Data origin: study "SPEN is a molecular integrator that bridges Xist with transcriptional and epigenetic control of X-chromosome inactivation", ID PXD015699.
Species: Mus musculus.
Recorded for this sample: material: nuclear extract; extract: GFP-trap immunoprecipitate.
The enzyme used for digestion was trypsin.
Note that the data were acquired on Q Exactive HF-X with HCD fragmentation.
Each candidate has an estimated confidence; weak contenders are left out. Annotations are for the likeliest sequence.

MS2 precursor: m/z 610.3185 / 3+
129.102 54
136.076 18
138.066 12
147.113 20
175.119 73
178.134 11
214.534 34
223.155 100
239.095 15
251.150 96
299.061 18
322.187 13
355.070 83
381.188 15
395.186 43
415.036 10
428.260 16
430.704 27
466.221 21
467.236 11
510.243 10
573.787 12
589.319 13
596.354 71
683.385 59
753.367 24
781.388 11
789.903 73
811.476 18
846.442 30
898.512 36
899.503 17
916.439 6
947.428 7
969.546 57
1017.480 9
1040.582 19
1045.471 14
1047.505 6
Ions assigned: 175.119 (y1), 223.155 (a2), 251.150 (b2), 322.187 (b3), 395.186 (b7^2), 428.260 (y4), 430.704 (b8^2), 466.221 (b9^2), 573.787 (b11^2), 589.319 (y12^2), 596.354 (y6), 683.385 (y7), 781.388 (y16-NH3^2), 789.903 (y16^2), 811.476 (y8), 846.442 (y17^2), 898.512 (y9), 969.546 (y10), 1040.582 (y11)
Call: HLAESNHAASKSPAPGVR, 99%
Modifications: none | Molecular formula: C77H125N27O25 | Calculated monoisotopic mass: 1827.9340 Da | Protein: Maternal embryonic leucine zipper kinase (Melk, Q61846) | Position in protein: 388-405 | Measured neutral mass: 1827.934 Da | Order taken from the database: E4-N6, P13-A14, P15-V17